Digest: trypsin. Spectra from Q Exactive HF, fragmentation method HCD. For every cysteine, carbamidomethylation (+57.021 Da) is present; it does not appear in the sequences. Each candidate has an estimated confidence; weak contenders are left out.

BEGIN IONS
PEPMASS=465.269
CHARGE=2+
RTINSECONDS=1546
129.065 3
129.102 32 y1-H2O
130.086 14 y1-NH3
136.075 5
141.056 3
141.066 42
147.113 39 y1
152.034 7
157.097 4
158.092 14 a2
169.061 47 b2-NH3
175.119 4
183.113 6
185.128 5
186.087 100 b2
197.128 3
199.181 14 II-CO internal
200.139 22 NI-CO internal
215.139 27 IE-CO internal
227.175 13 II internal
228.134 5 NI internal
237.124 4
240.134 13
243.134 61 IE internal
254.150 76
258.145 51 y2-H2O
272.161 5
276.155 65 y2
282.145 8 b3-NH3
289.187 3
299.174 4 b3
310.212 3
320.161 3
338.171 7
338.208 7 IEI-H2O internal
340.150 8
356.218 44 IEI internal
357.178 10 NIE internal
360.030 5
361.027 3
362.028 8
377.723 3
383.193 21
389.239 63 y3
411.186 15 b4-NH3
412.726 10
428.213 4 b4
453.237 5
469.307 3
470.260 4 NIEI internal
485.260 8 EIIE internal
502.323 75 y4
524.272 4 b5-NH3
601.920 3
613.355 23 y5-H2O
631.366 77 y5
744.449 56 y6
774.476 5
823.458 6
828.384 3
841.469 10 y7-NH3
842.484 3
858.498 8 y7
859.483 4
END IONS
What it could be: {"ANIEIIEK": "secure, 99%"}
Calculated monoisotopic mass: 928.5229 Da
Measured neutral mass: 928.523 Da
Order not fixed by the main ion series: none